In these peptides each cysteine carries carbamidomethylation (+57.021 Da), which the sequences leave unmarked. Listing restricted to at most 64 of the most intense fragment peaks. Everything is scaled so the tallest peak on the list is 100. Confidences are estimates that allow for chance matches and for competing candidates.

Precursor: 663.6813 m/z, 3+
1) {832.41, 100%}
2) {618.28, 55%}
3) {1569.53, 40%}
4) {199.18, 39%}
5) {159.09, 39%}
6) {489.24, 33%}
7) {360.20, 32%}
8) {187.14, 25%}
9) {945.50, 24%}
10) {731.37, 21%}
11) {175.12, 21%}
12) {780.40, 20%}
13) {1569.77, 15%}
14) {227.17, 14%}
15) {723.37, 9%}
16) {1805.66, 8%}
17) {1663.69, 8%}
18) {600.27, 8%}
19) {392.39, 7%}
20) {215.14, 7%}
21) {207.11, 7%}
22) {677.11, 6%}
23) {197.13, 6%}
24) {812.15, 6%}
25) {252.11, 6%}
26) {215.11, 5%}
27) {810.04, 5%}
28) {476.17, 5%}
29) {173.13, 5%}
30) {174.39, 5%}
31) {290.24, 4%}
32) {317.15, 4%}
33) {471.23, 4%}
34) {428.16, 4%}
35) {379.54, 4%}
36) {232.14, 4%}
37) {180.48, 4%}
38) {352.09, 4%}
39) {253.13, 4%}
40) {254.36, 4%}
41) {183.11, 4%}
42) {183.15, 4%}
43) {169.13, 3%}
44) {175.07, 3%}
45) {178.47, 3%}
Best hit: LLDSLTNTWITIEEGAGR
Chance of being right: 0.99
Chemical formula: C87H141N23O30
Theoretical neutral mass: 1988.0215 Da
Matched intensity: 69%
Bond coverage: 9 of 17
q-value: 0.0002
Taxon: Schistosoma mansoni
Measured neutral mass: 1988.022 Da
Residues whose order the peaks leave open: D3-W9, G15-A16
What each peak is: {"832.41": "y8", "618.28": "y6", "199.18": "a2", "159.09": "W immonium", "489.24": "y5", "360.20": "y4", "187.14": "int. LT-CO", "945.50": "y9", "731.37": "y7", "175.12": "y1", "227.17": "b2", "600.27": "y6-H2O", "215.14": "int. LT", "197.13": "int. LT-H2O", "215.11": "y2-NH3", "317.15": "int. TNT", "471.23": "y5-H2O", "232.14": "y2"}

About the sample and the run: The biological source of the sample is Schistosoma mansoni. Digestion: trypsin.